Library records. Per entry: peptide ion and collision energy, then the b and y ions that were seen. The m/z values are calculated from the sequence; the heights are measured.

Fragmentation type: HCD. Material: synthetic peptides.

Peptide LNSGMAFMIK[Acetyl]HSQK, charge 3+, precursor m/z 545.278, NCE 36
138.089 / 3 y2++
147.113 / 26 y1
228.134 / 42 b2
275.171 / 10 y2
315.166 / 4 b3
362.203 / 44 y3
391.730 / 11 y6++
457.250 / 20 y7++
499.262 / 87 y4
530.784 / 23 y8++
566.303 / 21 y9++
631.823 / 5 y10++
660.334 / 7 y11++
669.368 / 100 y5
703.850 / 10 y12++
760.871 / 3 y13++
782.452 / 86 y6
913.492 / 90 y7
1060.561 / 69 y8
1131.598 / 49 y9
1262.638 / 7 y10
1319.660 / 3 y11

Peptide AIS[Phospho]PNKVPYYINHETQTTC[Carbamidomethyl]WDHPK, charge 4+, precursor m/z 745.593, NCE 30
147.113 / 14 y1
185.128 / 18 b2
244.166 / 72 y2
341.669 / 6 y5++
352.127 / 19 b3
381.224 / 30 y3
421.684 / 17 y6++
444.223 / 17 b8++
472.208 / 19 y7++
496.251 / 28 y4
522.732 / 8 y8++
607.286 / 7 b10++
637.285 / 6 y10++
682.331 / 72 y5
691.317 / 25 b6
713.337 / 20 b18+++
730.662 / 36 y17+++
770.336 / 18 y12++
790.386 / 55 b7
827.357 / 24 y13++
842.361 / 100 y6
853.901 / 7 b14++
876.748 / 11 y21+++
883.899 / 21 y14++
904.424 / 15 b15++
932.414 / 14 y22+++
943.409 / 45 y7
965.431 / 52 y15++
968.454 / 17 b16++
1044.457 / 21 y8
1046.963 / 14 y16++
1050.502 / 12 b9
1095.489 / 52 y17++
1273.563 / 11 y10

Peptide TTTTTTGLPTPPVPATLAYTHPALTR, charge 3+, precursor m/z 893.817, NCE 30
175.119 / 1 y1
203.103 / 2 b2
276.167 / 2 y2
557.341 / 3 y5
664.315 / 1 b7
694.399 / 2 y6
706.388 / 8 y13++
777.399 / 2 b8
795.447 / 2 y7
852.975 / 100 y16++
903.499 / 3 y17++
952.025 / 19 y18++
958.510 / 3 y8
1008.568 / 3 y19++
1029.548 / 3 y9
1037.078 / 2 y20++
1087.602 / 1 y21++
1142.632 / 2 y10
1243.679 / 1 y11
1411.769 / 13 y13
1607.890 / 3 y15
1704.943 / 2 y16

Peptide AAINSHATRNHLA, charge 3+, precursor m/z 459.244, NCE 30
143.081 / 32 b2
203.139 / 7 y2
256.166 / 21 b3
340.198 / 4 y3
356.198 / 3 y6++
391.717 / 2 y7++
460.246 / 30 y8++
503.762 / 30 y9++
518.768 / 2 b10++
560.784 / 100 y10++
587.297 / 15 b11++
610.342 / 3 y5
617.326 / 81 y11++
643.839 / 4 b12++
652.845 / 37 y12++
711.390 / 14 y6
782.427 / 22 y7
919.486 / 5 y8
1006.518 / 4 y9
1036.528 / 2 b10

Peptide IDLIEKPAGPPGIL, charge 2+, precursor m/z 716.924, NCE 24
132.102 / 4 y1
229.118 / 31 b2
245.186 / 9 y2
342.202 / 100 b3
399.260 / 22 y4
455.286 / 42 b4
496.313 / 41 y5
517.798 / 4 b10++
546.327 / 7 y11++
553.334 / 18 y6
566.324 / 7 b11++
584.329 / 34 b5
594.835 / 69 b12++
602.869 / 22 y12++
624.372 / 1 y7
651.377 / 44 b13++
660.382 / 3 y13++
712.424 / 18 b6
721.424 / 60 y8
809.477 / 2 b7
849.519 / 37 y9
880.514 / 15 b8
937.535 / 25 b9
978.562 / 89 y10
1034.588 / 12 b10
1091.646 / 37 y11
1188.662 / 28 b12
1204.730 / 13 y12
1301.746 / 4 b13
1319.757 / 7 y13

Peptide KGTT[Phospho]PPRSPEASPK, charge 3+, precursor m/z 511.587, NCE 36
147.113 / 33 y1
186.124 / 9 b2
244.166 / 100 y2
331.198 / 16 y3
402.235 / 12 y4
468.185 / 4 b4
484.762 / 7 y9++
533.288 / 98 y10++
601.782 / 4 b11++
628.330 / 4 y6
702.830 / 9 y13++
715.362 / 4 y7
905.424 / 7 b8
968.516 / 7 y9
1065.569 / 6 y10

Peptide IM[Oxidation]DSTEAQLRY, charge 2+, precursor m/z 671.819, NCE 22
261.127 / 50 b2
338.182 / 21 y2
376.154 / 21 b3
451.266 / 17 y3
463.186 / 13 b4
564.233 / 4 b5
579.325 / 18 y4
581.282 / 42 b10++
615.277 / 45 y10++
650.362 / 29 y5
693.276 / 7 b6
764.313 / 4 b7
779.405 / 22 y6
880.452 / 23 y7
892.372 / 6 b8
967.484 / 22 y8
1005.456 / 5 b9
1082.511 / 100 y9
1229.547 / 10 y10

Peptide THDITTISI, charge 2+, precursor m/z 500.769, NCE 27
132.102 / 40 y1
219.134 / 100 y2
239.114 / 8 b2
332.218 / 2 y3
354.141 / 10 b3
435.222 / 11 b8++
467.225 / 16 b4
568.273 / 11 b5
669.320 / 37 b6
782.404 / 23 b7
869.436 / 13 b8

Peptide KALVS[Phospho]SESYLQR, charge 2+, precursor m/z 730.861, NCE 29
175.119 / 51 y1
200.139 / 58 b2
313.223 / 67 b3
412.292 / 100 b4
416.262 / 15 y3
579.325 / 24 y4
666.357 / 66 y5
795.400 / 44 y6
882.432 / 91 y7
1049.430 / 97 y8
1148.498 / 19 y9
1261.582 / 29 y10
1332.620 / 18 y11

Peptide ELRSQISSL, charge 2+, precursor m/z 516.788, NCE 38
132.102 / 56 y1
219.134 / 67 y2
306.166 / 5 y3
307.666 / 4 b5++
399.235 / 11 b3
407.725 / 1 b7++
486.267 / 13 b4
614.326 / 100 b5
727.410 / 27 b6
790.442 / 5 y7
814.442 / 22 b7
901.474 / 10 b8

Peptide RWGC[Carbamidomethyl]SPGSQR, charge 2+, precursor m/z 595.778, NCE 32
175.119 / 75 y1
647.272 / 50 b5
801.346 / 25 b7
848.368 / 50 y8
888.378 / 25 b8
1016.437 / 50 b9
1034.447 / 100 y9